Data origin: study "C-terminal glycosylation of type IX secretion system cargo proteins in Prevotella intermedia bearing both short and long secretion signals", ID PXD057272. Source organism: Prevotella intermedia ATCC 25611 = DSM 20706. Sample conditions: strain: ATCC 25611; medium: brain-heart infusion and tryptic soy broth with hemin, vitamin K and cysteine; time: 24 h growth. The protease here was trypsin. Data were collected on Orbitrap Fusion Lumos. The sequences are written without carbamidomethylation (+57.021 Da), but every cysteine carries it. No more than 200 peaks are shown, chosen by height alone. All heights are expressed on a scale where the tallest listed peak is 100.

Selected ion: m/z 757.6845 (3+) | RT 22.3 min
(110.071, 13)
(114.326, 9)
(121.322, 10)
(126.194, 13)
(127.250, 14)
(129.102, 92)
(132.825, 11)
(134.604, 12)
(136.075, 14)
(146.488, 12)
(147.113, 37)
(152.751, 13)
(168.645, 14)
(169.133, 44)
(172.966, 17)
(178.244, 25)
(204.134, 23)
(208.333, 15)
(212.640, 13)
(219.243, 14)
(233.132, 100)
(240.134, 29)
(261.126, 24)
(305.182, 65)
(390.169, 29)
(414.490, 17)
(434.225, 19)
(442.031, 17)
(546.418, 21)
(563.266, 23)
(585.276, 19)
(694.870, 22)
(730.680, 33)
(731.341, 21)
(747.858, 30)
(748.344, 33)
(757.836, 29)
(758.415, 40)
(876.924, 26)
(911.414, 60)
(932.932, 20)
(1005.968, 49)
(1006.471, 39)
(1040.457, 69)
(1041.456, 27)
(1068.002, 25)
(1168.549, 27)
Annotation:
147.113 y1 +K
204.134 y2 +G
305.182 y3 +T
434.225 y4 +E
563.266 y5 +E
748.344 y7 +GQ
911.414 y8 +Y
1040.457 y9 +E
1168.549 y10 +K
876.924 y15^2
1005.968 y17^2 +EE
261.126 b2 +M[Oxidation]I
390.169 b3 +E
129.102 y1-18
932.932 y16-17^2
233.132 a2
136.075 imm. Y
1006.471 y17^2 13C
1041.456 y9 13C
Best candidate: M[Oxidation]IEENKNVEKEYGQEETGK
Reliability: 99%
Mods: oxidation on M1
Formula: C94H151N25O38S
Calculated monoisotopic mass: 2270.0373 Da
Precursor mass error: -2.5 ppm
Bonds covered: 12 of 18
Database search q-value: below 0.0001
Measured neutral mass: 2270.032 Da
Stretches of unproven order: M1-I2, N5-E9, G13-Q14